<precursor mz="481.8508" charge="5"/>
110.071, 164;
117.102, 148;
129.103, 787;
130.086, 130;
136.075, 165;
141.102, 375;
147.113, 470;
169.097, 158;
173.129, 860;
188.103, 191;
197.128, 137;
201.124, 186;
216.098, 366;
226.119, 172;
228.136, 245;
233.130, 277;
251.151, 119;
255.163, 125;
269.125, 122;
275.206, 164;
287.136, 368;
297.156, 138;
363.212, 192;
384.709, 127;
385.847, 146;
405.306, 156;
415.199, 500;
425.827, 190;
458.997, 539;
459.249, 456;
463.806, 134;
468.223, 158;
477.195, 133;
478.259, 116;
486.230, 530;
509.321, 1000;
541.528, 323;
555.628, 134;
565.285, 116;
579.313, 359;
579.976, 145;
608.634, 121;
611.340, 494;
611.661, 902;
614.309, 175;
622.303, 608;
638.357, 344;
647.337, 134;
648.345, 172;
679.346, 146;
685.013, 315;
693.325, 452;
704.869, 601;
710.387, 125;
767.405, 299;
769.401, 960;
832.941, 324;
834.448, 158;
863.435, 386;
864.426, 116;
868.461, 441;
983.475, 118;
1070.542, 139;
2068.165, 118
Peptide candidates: {"NTAQASPAGAKPGIADSVMEPHKK": "99%"}
PTMs: none
Formula: C102H169N31O34S
Monoisotopic mass: 2404.2169 Da
Mass error: +0.3 ppm
Explained intensity: 56%
Bonds covered: 16 of 23
From protein: Polyhomeotic-like protein 2 (PHC2, Q8IXK0)
Species: Homo sapiens
Precursor neutral mass: 2404.218 Da
Stretches of unproven order: N1-T2, G9-K11, P12-A15, P21-H22
What each peak is:
147.11	y1 +K
275.21	y2 +K
509.32	y4 +PH
255.16	y4++
638.36	y5 +E
769.40	y6 +M
868.46	y7 +V
478.26	y8++ +S
1070.54	y9 +D
704.87	y13++
832.94	y16++ +GAK
555.63	y16+++
579.31	y17+++ +A
611.66	y18+++ +P
216.10	b2 +NT
287.14	b3 +A
415.20	b4 +Q
486.23	b5 +A
129.10	y1-H2O
130.09	y1-NH3
647.34	y12-H2O++
269.13	b3-H2O
468.22	b5-H2O
188.10	a2
141.10	internal-PA-CO
169.10	internal-PA
226.12	internal-PAG
297.16	internal-PAGA
363.21	internal-PHK
110.07	imm. H

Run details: The origin of the sample is Homo sapiens. Peptides were produced with trypsin as the protease. Peptide fragmentation: HCD.